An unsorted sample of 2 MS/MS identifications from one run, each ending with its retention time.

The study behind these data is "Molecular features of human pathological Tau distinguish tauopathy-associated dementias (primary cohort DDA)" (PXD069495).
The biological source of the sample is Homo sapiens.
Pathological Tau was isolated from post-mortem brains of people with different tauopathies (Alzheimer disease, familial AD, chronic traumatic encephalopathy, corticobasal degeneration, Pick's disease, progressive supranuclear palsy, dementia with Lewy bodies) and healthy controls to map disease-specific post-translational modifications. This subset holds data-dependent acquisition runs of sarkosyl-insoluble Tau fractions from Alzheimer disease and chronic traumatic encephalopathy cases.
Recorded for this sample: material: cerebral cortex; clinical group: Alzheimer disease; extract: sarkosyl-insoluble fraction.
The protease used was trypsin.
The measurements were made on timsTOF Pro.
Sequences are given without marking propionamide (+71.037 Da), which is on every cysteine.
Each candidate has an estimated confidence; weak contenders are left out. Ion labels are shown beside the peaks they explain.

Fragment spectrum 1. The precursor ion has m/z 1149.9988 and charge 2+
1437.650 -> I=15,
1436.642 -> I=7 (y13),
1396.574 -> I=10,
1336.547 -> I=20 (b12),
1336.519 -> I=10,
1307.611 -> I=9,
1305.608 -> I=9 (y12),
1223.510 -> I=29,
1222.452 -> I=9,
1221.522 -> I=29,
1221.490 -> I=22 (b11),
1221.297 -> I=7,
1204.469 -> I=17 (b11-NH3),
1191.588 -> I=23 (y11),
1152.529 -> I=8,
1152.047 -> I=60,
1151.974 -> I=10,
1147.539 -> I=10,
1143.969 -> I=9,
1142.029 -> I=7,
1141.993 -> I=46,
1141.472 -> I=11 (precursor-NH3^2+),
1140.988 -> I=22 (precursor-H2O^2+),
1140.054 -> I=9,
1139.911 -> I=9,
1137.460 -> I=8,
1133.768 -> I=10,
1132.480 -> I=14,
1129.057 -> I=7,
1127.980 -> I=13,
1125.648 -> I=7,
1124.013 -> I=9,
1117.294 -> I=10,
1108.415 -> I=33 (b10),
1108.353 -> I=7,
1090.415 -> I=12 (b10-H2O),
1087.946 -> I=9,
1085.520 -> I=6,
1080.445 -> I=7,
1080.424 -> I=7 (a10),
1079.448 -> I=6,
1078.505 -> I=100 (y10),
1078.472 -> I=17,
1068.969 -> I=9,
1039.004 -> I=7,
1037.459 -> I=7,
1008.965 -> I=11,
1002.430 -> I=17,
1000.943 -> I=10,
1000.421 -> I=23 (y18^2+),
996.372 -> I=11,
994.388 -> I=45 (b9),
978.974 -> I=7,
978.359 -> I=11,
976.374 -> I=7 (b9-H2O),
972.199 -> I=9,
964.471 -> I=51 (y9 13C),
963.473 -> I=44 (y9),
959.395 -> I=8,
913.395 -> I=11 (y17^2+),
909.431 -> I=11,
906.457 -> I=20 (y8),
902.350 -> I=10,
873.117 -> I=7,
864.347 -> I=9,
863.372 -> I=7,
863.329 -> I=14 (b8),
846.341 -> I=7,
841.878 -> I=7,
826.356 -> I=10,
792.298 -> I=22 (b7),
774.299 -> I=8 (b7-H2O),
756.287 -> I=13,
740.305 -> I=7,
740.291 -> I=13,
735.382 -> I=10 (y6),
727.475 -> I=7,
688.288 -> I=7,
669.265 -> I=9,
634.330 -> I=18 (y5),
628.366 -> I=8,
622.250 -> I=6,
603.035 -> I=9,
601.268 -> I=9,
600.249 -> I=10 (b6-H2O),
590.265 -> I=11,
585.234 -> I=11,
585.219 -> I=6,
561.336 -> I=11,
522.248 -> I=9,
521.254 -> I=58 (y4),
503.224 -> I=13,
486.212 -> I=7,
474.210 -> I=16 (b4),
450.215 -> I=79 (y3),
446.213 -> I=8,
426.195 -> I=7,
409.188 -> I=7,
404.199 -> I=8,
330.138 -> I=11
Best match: EGICGSCAMNIN[Deamidated]GGNTLACTR
Conf.: very strong
Not ruled out: none close
Elution time: 57.6 minutes

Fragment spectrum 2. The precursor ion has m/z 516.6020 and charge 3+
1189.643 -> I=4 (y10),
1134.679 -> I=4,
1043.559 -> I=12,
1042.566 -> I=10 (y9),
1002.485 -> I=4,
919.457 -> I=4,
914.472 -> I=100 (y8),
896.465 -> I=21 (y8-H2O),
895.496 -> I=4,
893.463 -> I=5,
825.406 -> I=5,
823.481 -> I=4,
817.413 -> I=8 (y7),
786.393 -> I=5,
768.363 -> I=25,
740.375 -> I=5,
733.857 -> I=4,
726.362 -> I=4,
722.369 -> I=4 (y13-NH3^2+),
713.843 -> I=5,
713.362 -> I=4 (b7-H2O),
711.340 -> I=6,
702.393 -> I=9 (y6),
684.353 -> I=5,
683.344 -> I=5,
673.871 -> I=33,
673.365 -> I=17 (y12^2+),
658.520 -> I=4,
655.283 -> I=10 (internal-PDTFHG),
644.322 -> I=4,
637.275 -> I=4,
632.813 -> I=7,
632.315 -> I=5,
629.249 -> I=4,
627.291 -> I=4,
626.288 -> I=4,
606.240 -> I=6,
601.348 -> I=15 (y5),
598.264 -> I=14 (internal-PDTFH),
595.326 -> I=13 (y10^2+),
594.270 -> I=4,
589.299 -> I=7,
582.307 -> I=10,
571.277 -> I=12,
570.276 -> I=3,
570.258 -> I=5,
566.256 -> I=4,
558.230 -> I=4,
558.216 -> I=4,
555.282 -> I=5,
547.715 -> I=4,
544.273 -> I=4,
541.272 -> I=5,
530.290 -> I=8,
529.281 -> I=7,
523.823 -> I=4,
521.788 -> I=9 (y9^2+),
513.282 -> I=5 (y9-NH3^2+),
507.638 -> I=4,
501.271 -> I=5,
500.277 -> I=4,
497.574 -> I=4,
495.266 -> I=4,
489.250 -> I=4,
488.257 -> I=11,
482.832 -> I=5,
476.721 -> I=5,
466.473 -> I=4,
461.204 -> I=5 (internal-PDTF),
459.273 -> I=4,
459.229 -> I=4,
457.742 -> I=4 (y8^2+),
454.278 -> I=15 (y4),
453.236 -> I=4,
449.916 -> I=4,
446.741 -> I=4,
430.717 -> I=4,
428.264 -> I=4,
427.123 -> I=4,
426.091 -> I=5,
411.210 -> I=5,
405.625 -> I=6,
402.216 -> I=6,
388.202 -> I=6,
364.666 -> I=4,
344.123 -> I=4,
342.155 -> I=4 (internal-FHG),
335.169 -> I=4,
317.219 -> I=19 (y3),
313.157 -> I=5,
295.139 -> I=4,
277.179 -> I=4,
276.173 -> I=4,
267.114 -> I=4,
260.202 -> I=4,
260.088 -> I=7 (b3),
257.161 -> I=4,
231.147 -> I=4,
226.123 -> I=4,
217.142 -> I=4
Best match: SDGVFKPDTFHGLK
Conf.: very strong
Not ruled out: none close
Elution time: 42.5 minutes